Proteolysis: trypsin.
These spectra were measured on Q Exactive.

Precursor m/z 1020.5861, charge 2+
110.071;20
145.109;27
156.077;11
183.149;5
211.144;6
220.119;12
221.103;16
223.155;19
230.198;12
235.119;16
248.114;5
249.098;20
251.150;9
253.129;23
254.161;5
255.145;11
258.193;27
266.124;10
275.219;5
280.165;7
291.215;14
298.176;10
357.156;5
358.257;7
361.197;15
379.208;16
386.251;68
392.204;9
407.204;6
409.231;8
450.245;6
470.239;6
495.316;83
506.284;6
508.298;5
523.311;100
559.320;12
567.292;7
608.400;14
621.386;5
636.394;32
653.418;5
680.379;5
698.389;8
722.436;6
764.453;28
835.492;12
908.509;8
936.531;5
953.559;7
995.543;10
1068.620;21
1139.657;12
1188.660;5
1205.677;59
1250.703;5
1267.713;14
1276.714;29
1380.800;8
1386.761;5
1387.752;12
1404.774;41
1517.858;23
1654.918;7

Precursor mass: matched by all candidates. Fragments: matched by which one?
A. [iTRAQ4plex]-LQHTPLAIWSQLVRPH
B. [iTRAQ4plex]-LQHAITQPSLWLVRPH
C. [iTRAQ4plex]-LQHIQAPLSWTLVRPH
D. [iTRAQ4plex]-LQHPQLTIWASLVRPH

Select C ([iTRAQ4plex]-LQHIQAPLSWTLVRPH).

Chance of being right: 99%
Assigned peaks: [(156.077, "y1"), (253.129, "y2"), (409.231, "y3"), (508.298, "y4"), (621.386, "y5"), (722.436, "y6"), (908.509, "y7"), (995.543, "y8"), (1205.677, "y10"), (1276.714, "y11"), (1404.774, "y12"), (1517.858, "y13"), (1654.918, "y14"), (258.193, "b1"), (386.251, "b2"), (523.311, "b3"), (636.394, "b4"), (764.453, "b5"), (835.492, "b6"), (235.119, "y2-H2O"), (392.204, "y3-NH3"), (1188.660, "y10-NH3"), (1386.761, "y12-H2O"), (1387.752, "y12-NH3"), (506.284, "b3-NH3"), (230.198, "a1"), (358.257, "a2"), (495.316, "a3"), (608.400, "a4"), (183.149, "PL-CO internal"), (211.144, "PL internal"), (223.155, "HI-CO internal"), (251.150, "HI internal"), (254.161, "RP internal"), (266.124, "QH internal"), (280.165, "PLS-H2O internal"), (298.176, "PLS internal"), (379.208, "QHI internal"), (450.245, "HIQA internal"), (698.389, "PLSWTL internal"), (110.071, "Imm-H"), (145.109, "cleaved tag")]